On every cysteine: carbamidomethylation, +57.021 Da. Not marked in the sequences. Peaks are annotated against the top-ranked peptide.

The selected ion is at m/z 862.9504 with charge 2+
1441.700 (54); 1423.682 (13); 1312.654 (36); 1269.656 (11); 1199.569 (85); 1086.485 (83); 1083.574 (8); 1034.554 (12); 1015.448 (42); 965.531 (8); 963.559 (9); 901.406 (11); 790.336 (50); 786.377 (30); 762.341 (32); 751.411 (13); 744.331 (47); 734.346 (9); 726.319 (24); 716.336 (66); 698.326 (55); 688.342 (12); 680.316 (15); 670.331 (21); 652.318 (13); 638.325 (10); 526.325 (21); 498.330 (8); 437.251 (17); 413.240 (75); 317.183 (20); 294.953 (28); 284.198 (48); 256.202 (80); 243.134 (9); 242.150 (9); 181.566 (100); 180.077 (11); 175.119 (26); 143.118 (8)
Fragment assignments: a1 = 143.118, y1 = 175.119, int. LE = 243.134, a2 = 256.202, b2 = 284.198, b3 = 413.240, y3 = 437.251, a4 = 498.330, b4 = 526.325, y6 = 786.377, y7 = 901.406, y8 = 1015.448, y9 = 1086.485, y10 = 1199.569, y11 = 1312.654, y12-H2O = 1423.682, y12 = 1441.700
Rank 1: K[Acetyl]LEILANDSFDVYR - 99%
Modified residues: acetylation on K1
Formula: C78H121N19O25
Bonds covered: 9 of 13
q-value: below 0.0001
Species: Saccharomyces cerevisiae
Order not shown by the fragments: K1-L2, S9-D11, V12-Y13

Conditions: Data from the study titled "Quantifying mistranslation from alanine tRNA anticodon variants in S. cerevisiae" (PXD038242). The sample was taken from Saccharomyces cerevisiae. The study measures how much alanine is wrongly incorporated into yeast proteins when cells express one of 57 alanine tRNAs with altered anticodons. Each strain carries a single-copy plasmid with one tRNA variant under doxycycline induction, and the proteome is analysed by LC-MS/MS to detect substitutions of the codon-specified amino acid by alanine. Recorded for this sample: material: cells; medium: medium lacking leucine and uracil. The enzyme used for digestion was trypsin. Precursors were fragmented using HCD; instrument: Orbitrap Eclipse.